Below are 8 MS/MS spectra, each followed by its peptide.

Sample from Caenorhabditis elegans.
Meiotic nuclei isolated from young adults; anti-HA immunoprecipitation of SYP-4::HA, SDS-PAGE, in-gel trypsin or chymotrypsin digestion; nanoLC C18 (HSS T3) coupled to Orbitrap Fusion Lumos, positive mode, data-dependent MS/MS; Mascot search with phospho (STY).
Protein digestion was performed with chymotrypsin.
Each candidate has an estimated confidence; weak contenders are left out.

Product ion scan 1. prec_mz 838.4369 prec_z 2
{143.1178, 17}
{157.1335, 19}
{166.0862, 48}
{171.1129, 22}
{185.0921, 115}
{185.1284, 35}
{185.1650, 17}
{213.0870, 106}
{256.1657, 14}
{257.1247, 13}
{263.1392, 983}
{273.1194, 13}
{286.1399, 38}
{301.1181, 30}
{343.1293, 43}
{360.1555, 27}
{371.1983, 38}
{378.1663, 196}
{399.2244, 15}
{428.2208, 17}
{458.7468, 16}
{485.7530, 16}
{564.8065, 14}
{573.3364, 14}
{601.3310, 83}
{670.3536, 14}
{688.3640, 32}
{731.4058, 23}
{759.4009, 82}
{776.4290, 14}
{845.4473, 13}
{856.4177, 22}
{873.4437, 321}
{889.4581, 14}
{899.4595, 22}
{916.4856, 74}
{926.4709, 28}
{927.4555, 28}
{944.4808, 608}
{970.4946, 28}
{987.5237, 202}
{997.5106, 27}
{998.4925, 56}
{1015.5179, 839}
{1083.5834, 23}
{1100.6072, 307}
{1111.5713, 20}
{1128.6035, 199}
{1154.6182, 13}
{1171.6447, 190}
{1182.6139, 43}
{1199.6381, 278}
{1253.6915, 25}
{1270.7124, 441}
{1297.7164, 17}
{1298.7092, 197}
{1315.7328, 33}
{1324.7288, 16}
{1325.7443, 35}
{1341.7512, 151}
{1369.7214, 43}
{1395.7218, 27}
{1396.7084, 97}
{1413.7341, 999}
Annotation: 166.0862 -> y1, 263.1392 -> y2, 378.1663 -> y3, 601.3310 -> b5, 688.3640 -> b6, 759.4009 -> b7, 873.4437 -> b8, 944.4808 -> b9, 1015.5179 -> b10, 1128.6035 -> b11, 564.8065 -> b11(2+), 1199.6381 -> b12, 1298.7092 -> b13, 1413.7341 -> b14, 360.1555 -> y3-H2O, 899.4595 -> y9-H2O, 970.4946 -> y10-H2O, 670.3536 -> b6-H2O, 856.4177 -> b8-NH3, 428.2208 -> b8-H2O(2+), 926.4709 -> b9-H2O, 927.4555 -> b9-NH3, 997.5106 -> b10-H2O, 998.4925 -> b10-NH3, 1111.5713 -> b11-NH3, 1182.6139 -> b12-NH3, 1395.7218 -> b14-H2O, 1396.7084 -> b14-NH3, 573.3364 -> a5, 731.4058 -> a7, 845.4473 -> a8, 916.4856 -> a9, 987.5237 -> a10, 1100.6072 -> a11, 1171.6447 -> a12, 1270.7124 -> a13, 143.1178 -> internal-AV-CO, 157.1335 -> internal-AI-CO, 171.1129 -> internal-AV, 185.0921 -> internal-DP-CO, 185.1284 -> internal-AI, 213.0870 -> internal-DP, 256.1657 -> internal-AAI, 257.1247 -> internal-ANA, 273.1194 -> internal-SAN, 286.1399 -> internal-AVD, 399.2244 -> internal-IAVD
Proposed sequence: RLTTESANAAIAVDPF
Confidence: 0.99
Alternative assignments: none close
Mass error: +0.9 ppm
Share of listed intensity explained: 93%
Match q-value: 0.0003

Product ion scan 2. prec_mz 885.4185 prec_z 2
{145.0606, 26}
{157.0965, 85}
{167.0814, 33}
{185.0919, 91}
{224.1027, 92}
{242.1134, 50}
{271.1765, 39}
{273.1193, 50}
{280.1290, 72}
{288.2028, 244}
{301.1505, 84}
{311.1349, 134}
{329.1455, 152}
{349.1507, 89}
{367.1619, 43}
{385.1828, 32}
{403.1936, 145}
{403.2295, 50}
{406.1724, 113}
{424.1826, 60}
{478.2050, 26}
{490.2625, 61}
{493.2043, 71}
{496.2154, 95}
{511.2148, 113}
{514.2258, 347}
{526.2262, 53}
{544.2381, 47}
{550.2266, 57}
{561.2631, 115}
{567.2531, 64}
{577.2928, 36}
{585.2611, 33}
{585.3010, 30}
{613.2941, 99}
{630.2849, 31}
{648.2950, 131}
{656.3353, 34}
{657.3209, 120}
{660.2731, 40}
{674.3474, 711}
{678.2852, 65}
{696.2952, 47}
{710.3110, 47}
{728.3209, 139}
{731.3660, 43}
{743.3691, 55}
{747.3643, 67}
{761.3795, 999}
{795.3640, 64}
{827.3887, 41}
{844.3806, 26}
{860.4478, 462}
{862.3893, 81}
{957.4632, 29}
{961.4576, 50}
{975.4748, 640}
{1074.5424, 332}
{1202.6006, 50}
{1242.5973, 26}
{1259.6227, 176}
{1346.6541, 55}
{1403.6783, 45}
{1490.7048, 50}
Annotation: 288.2028 -> y2, 403.2295 -> y3, 490.2625 -> y4, 577.2928 -> y5, 674.3474 -> y6, 761.3795 -> y7, 860.4478 -> y8, 975.4748 -> y9, 1074.5424 -> y10, 1202.6006 -> y11, 1259.6227 -> y12, 1346.6541 -> y13, 1403.6783 -> y14, 1490.7048 -> y15, 280.1290 -> b3, 367.1619 -> b4, 424.1826 -> b5, 511.2148 -> b6, 696.2952 -> b8, 795.3640 -> b9, 271.1765 -> y2-NH3, 656.3353 -> y6-H2O, 657.3209 -> y6-NH3, 743.3691 -> y7-H2O, 957.4632 -> y9-H2O, 1242.5973 -> y12-NH3, 349.1507 -> b4-H2O, 406.1724 -> b5-H2O, 493.2043 -> b6-H2O, 550.2266 -> b7-H2O, 678.2852 -> b8-H2O, 145.0606 -> internal-SG, 157.0965 -> internal-PS-CO, 167.0814 -> internal-PS-H2O, 185.0919 -> internal-PS, 224.1027 -> internal-PSG-H2O, 242.1134 -> internal-PSG, 273.1193 -> internal-SGQ, 329.1455 -> internal-PSGS, 514.2258 -> internal-PSGSGQ
Proposed sequence: [Gln->pyro-Glu]-QAPSGSGQVDVSPSSDRL
Confidence: 0.99
Alternative assignments: none close
Mass error: -0.2 ppm
Share of listed intensity explained: 78%
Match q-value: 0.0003

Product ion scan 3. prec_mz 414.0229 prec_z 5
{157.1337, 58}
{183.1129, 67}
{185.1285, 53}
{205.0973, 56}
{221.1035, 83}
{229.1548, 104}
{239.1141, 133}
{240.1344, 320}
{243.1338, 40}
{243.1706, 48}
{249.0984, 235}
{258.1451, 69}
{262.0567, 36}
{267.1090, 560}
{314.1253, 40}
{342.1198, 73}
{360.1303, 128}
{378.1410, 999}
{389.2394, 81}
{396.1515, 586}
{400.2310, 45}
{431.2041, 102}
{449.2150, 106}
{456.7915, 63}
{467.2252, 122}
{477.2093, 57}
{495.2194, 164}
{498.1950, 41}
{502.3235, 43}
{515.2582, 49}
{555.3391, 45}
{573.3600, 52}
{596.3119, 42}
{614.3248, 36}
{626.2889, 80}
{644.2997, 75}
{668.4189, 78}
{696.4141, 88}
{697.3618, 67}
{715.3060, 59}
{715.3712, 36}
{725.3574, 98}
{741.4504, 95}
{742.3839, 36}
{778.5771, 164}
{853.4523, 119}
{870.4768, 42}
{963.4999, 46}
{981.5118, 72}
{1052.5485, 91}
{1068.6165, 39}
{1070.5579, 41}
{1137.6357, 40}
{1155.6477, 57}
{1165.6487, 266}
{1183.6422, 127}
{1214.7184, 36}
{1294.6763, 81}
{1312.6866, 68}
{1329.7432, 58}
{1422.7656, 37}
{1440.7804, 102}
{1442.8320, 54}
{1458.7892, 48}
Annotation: 389.2394 -> y3, 502.3235 -> y4, 573.3600 -> y5, 1442.8320 -> y12, 267.1090 -> b2, 396.1515 -> b3, 495.2194 -> b4, 243.1706 -> y2-NH3, 249.0984 -> b2-H2O, 378.1410 -> b3-H2O, 477.2093 -> b4-H2O, 239.1141 -> a2, 467.2252 -> a4, 157.1337 -> internal-AL-CO, 185.1285 -> internal-AL, 240.1344 -> internal-EK-H2O, 243.1338 -> internal-LE, 258.1451 -> internal-EK, 400.2310 -> internal-DRK, 515.2582 -> internal-DDRK
Proposed sequence: HEEVEDDRKVKQALEKL
Confidence: 0.90
Alternative assignments: none close
Mass error: -1.1 ppm
Share of listed intensity explained: 54%
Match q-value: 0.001

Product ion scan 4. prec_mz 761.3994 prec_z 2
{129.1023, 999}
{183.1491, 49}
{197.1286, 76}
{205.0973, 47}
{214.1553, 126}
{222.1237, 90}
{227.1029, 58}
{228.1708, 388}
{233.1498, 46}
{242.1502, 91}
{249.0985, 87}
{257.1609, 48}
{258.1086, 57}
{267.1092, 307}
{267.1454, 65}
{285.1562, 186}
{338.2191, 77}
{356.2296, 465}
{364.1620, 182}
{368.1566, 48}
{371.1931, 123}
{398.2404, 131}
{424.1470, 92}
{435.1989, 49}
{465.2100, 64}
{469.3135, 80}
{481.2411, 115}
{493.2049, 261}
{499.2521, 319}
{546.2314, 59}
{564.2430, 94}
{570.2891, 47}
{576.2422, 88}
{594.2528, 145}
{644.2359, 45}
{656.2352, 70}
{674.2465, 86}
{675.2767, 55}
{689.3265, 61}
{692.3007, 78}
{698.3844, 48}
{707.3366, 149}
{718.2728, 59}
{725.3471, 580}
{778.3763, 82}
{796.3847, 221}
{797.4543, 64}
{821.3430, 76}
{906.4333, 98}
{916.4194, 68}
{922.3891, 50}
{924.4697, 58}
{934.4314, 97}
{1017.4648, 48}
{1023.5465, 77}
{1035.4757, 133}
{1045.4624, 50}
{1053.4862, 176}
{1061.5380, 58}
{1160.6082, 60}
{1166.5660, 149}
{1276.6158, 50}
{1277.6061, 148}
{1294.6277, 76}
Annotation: 233.1498 -> y2, 499.2521 -> y4, 725.3471 -> y6, 796.3847 -> y7, 1053.4862 -> y9, 1166.5660 -> y10, 1294.6277 -> y11, 228.1708 -> b2, 356.2296 -> b3, 469.3135 -> b4, 797.4543 -> b7, 1023.5465 -> b9, 1160.6082 -> b10, 481.2411 -> y4-H2O, 707.3366 -> y6-H2O, 778.3763 -> y7-H2O, 906.4333 -> y8-H2O, 1035.4757 -> y9-H2O, 1276.6158 -> y11-H2O, 1277.6061 -> y11-NH3, 338.2191 -> b3-H2O, 214.1553 -> internal-QI-CO, 227.1029 -> internal-PE, 242.1502 -> internal-QI, 249.0985 -> internal-EH-H2O, 257.1609 -> internal-KQ, 258.1086 -> internal-EQ, 267.1092 -> internal-EH, 364.1620 -> internal-PEH, 368.1566 -> internal-HET, 371.1931 -> internal-QIE, 435.1989 -> internal-APEH, 493.2049 -> internal-PEHE, 594.2528 -> internal-PEHET
Proposed sequence: VKQIEQAPEHETL
Confidence: 0.99
Alternative assignments: none close
Mass error: +0.5 ppm
Share of listed intensity explained: 62%
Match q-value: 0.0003

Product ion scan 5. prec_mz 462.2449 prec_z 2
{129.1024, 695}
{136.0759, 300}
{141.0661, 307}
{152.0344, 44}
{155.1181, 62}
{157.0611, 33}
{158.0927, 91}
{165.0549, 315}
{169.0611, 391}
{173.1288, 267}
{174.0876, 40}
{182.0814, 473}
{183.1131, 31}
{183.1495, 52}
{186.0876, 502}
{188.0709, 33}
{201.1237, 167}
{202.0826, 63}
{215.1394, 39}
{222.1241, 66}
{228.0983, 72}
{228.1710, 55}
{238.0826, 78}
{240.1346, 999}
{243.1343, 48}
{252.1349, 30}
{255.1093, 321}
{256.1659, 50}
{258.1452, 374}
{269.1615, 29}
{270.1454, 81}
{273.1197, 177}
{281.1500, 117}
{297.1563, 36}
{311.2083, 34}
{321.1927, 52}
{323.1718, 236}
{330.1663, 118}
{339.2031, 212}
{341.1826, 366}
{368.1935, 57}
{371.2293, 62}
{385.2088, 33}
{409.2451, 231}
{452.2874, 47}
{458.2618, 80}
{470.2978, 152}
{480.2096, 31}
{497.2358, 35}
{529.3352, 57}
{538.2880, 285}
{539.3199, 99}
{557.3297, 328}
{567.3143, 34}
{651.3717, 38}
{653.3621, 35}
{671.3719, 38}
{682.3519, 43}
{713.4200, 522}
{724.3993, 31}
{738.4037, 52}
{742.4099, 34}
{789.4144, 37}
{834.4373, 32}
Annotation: 182.0814 -> y1, 281.1500 -> y2, 409.2451 -> y3, 538.2880 -> y4, 651.3717 -> y5, 738.4037 -> y6, 186.0876 -> b2, 273.1197 -> b3, 742.4099 -> b7, 834.4373 -> y7-H2O, 169.0611 -> b2-NH3, 255.1093 -> b3-H2O, 368.1935 -> b4-H2O, 497.2358 -> b5-H2O, 724.3993 -> b7-H2O, 158.0927 -> a2, 330.1663 -> internal-SIE, 371.2293 -> internal-IEK, 458.2618 -> internal-SIEK, 470.2978 -> internal-IEKV, 136.0759 -> immonium Y
Proposed sequence: ANSIEKVY
Confidence: 0.99
Alternative assignments: none close
Mass error: -0.8 ppm
Share of listed intensity explained: 36%
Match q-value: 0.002

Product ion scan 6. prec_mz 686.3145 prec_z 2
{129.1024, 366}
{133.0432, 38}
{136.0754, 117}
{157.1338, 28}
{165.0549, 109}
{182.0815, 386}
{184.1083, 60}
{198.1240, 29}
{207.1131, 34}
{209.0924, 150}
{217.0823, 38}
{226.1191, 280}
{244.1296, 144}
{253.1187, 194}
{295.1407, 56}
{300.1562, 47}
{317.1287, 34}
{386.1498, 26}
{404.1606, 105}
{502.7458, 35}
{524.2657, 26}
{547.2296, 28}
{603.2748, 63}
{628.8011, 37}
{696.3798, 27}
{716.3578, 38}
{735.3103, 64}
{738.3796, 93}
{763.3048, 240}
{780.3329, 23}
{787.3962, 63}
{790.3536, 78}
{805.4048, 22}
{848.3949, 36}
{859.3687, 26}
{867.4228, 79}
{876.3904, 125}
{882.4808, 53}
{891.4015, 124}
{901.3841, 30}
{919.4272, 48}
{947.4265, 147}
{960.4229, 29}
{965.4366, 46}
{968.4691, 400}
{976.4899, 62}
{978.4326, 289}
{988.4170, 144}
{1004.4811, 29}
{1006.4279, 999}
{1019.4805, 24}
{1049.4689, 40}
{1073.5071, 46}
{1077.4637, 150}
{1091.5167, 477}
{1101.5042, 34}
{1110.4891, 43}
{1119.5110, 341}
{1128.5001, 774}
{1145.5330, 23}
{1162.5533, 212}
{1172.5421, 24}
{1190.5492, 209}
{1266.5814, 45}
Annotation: 182.0815 -> y1, 253.1187 -> y2, 738.3796 -> y6, 867.4228 -> y7, 968.4691 -> y8, 1128.5001 -> y9, 628.8011 -> y10(2+), 244.1296 -> b2, 404.1606 -> b3, 790.3536 -> b6, 1006.4279 -> b8, 1119.5110 -> b9, 1190.5492 -> b10, 1110.4891 -> y9-H2O, 226.1191 -> b2-H2O, 386.1498 -> b3-H2O, 859.3687 -> b7-H2O, 988.4170 -> b8-H2O, 1101.5042 -> b9-H2O, 1172.5421 -> b10-H2O, 978.4326 -> a8, 1091.5167 -> a9, 1162.5533 -> a10, 217.0823 -> internal-SE, 547.2296 -> internal-C[Carbamidomethyl]TER, 133.0432 -> immonium C(cam), 136.0754 -> immonium Y
Proposed sequence: DKC[Carbamidomethyl]TERSEIAY
Confidence: 0.99
Alternative assignments: none close
Mass error: +0.6 ppm
Share of listed intensity explained: 69%
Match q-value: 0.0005

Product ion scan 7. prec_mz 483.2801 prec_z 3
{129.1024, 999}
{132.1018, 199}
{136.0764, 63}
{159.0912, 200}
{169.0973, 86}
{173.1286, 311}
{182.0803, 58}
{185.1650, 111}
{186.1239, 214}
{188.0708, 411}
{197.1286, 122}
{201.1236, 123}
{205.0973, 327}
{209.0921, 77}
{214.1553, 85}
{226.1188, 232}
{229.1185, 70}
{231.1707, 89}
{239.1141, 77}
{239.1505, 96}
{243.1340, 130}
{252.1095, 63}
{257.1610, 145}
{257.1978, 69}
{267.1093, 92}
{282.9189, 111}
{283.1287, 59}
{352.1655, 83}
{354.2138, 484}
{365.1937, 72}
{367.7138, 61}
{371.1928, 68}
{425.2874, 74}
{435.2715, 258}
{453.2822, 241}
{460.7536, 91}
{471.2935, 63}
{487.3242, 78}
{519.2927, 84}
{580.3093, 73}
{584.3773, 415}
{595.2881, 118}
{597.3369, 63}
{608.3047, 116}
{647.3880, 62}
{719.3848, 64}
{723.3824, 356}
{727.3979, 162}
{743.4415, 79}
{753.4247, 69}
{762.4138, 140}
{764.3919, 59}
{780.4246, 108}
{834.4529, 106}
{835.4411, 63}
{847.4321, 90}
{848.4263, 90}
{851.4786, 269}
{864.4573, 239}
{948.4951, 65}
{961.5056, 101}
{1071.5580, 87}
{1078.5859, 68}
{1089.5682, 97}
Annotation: 132.1018 -> y1, 231.1707 -> y2, 487.3242 -> y5, 584.3773 -> y6, 1078.5859 -> y10, 257.1610 -> b2, 727.3979 -> b6, 864.4573 -> b7, 961.5056 -> b8, 1089.5682 -> b10, 239.1505 -> b2-H2O, 847.4321 -> b7-NH3, 1071.5580 -> b10-H2O
Proposed sequence: KQLEVEHPAGKVL
Confidence: 0.99
Alternative assignments: none close
Mass error: -0.7 ppm
Share of listed intensity explained: 20%
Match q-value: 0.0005

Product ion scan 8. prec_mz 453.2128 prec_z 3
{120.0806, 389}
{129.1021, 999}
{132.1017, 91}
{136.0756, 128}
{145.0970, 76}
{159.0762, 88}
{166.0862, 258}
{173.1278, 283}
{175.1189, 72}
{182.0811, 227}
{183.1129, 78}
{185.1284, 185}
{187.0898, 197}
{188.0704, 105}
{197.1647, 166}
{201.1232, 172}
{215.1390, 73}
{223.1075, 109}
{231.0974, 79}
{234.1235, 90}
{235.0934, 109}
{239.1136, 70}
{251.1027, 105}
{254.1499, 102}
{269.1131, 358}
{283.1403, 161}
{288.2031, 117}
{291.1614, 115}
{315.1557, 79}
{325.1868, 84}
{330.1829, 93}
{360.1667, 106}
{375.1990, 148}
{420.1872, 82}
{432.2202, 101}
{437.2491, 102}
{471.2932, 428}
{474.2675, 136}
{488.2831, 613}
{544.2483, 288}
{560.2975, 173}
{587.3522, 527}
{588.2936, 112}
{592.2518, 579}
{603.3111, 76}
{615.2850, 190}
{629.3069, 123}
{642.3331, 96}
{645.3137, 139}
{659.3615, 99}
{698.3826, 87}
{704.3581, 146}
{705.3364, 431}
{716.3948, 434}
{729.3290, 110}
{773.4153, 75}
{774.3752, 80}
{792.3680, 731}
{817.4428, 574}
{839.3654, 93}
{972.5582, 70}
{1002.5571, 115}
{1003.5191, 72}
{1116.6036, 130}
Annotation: 166.0862 -> y1, 223.1075 -> y2, 360.1667 -> y3, 629.3069 -> y6, 315.1557 -> y6(2+), 159.0762 -> b2, 544.2483 -> b5, 615.2850 -> b6, 729.3290 -> b7, 120.0806 -> immonium F
Proposed sequence: TGRNDANPATHGF
Confidence: 0.90
Alternative assignments: none close
Mass error: -0.4 ppm
Share of listed intensity explained: 14%
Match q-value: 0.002